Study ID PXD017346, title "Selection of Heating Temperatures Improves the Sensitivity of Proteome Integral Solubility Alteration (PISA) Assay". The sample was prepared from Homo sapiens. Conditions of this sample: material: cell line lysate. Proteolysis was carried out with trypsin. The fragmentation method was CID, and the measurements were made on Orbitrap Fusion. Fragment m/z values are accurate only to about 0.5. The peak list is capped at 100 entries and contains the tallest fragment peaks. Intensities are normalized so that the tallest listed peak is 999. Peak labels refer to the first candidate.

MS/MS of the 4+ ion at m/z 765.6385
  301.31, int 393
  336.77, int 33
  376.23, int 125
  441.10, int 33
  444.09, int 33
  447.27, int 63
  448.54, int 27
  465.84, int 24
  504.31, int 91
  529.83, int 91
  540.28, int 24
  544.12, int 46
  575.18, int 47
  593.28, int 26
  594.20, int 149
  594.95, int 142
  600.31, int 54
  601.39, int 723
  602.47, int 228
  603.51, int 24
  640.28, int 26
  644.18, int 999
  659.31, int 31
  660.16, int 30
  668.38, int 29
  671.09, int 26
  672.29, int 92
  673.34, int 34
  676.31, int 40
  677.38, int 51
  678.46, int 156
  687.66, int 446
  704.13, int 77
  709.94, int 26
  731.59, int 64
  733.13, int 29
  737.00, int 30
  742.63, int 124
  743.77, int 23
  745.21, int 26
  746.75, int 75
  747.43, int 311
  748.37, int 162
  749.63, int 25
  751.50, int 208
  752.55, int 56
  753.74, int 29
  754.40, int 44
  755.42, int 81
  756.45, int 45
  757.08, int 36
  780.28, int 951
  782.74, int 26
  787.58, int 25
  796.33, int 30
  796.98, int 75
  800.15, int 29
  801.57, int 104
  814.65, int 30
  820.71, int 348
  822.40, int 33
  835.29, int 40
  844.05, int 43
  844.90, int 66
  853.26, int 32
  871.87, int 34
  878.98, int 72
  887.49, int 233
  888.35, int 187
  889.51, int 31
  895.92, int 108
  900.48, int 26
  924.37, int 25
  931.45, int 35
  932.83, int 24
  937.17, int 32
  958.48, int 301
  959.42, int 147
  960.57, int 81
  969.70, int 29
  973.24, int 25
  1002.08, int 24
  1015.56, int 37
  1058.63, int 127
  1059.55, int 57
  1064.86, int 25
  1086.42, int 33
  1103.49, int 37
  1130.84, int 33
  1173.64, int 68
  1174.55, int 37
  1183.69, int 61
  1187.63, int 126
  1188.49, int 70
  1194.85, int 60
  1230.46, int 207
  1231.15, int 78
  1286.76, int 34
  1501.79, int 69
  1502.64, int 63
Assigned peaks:
301.31 → y4++
376.23 → y1
447.27 → y2
504.31 → y3
529.83 → b8++
575.18 → b3
601.39 → y4
602.47 → y4 isotope
644.18 → b10++
672.29 → y5
673.34 → y5 isotope
676.31 → b4
687.66 → b11++ or y11++
731.59 → y12++
742.63 → b12-H2O++
747.43 → b5
748.37 → b5 isotope
751.50 → b12++
780.28 → y13++
801.57 → y6
887.49 → y15++
937.17 → y16++
1015.56 → y8
1058.63 → b8
1059.55 → b8 isotope
1187.63 → b9
1188.49 → b9 isotope
1230.46 → b21++
1286.76 → b10
1501.79 → b12
1502.64 → b12 isotope
ID: (+229.16)-MDVTAPDVEVSQPSMEVDVEAPGAK(+229.16)
Est. probability: 0.99
Modifications: a TMT 6/10/11-plex tag on the N-terminus and a TMT 6/10/11-plex tag on K25; Calculated monoisotopic mass: 3058.5244 Da; Mass error: +0.1 ppm; Matched intensity: 62%; Bonds covered: 15 of 24; Protein match: Protein AHNAK2 (AHNAK2, Q8IVF2); Residues: 3260-3284